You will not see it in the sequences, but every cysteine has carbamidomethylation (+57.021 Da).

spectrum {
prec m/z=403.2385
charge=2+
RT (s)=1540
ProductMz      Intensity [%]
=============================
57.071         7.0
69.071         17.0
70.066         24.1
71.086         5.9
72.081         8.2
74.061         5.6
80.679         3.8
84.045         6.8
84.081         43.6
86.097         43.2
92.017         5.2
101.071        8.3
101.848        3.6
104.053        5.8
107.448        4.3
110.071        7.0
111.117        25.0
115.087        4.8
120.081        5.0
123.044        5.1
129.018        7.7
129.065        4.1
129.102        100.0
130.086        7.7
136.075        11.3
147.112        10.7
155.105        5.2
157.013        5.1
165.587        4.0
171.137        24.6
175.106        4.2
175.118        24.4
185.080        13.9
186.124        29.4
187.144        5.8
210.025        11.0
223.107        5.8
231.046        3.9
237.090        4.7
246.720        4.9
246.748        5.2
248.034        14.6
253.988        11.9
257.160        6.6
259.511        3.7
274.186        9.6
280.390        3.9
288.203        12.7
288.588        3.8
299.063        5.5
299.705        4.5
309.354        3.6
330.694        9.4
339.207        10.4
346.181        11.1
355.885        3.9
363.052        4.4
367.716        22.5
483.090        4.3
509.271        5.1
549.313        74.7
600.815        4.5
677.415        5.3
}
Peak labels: 72.081 [imm(V)] | 84.045 [imm(Q-NH3)] | 84.081 [imm(K-NH3)] | 101.071 [a2] | 120.081 [imm(F)] | 129.065 [b2] | 175.118 [y1] | 257.160 [b3] | 274.186 [y2] | 330.694 [y5-NH3 2+] | 339.207 [y5 2+] | 367.716 [y6 2+] | 549.313 [y4]
What it could be: {"AGKFQVR": "probable"}
Modifications: none; Formula: C36H60N12O9; Theoretical neutral mass: 804.4606 Da; Explained intensity: 30%; Bond coverage: 5 of 6; Source protein: Carmine, isoform A (cm, O76928); Position in protein: 408-414; Order not fixed by the main ion series: F4-Q5

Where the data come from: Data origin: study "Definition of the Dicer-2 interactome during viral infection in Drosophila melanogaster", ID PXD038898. The sample under study is from Drosophila melanogaster. Conditions of this sample: material: whole adult flies; extract: anti-GFP immunoprecipitate. Peptides were produced with trypsin as the protease. Instrument for these spectra: Q Exactive.